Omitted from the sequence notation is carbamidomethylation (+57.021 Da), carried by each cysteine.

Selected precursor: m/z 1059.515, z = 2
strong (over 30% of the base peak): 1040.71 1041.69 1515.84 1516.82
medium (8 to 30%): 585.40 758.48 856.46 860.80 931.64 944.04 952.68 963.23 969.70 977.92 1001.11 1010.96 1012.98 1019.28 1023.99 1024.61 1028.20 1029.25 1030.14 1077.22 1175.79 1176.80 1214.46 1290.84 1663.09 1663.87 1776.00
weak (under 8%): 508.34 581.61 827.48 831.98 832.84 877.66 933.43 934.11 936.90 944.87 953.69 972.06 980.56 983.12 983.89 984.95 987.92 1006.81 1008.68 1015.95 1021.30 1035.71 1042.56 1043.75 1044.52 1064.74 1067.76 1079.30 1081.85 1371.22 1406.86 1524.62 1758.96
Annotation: 508.34 (y4), 827.48 (y7 +DGF), 1175.79 (y10 +FNS), 1290.84 (y11 +D), 1515.84 (y13 +PQ), 758.48 (y13(2+)), 1663.09 (y14 +M[Oxidation]), 831.98 (y14(2+)), 1776.00 (y15 +I), 952.68 (y16(2+) +Q), 1406.86 (b12), 1758.96 (y15-NH3), 585.40 (b5-H2O), 1176.80 (y10 13C), 1516.82 (y13 13C)
Putative IDs:
1. TLQIM[Oxidation]PQDFNSDGFFITK - 0.99
Calculated monoisotopic mass: 2117.0139 Da
Explained intensity: 40%
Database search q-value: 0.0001
Measured neutral mass: 2117.015 Da
Order not shown by the fragments: T1-L2, P6-Q7, F9-S11, G13-F14, F15-K18

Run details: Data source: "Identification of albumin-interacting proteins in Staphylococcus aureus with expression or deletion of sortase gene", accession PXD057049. Sample: Staphylococcus aureus. Conditions of this sample: genotype: srtA deletion; treatment: albumin bait; extract: albumin pull-down. The digesting enzyme was trypsin. Instrument: LTQ Orbitrap Elite; fragmentation: CID. Fragment masses are of low resolution, good to about 0.5 m/z.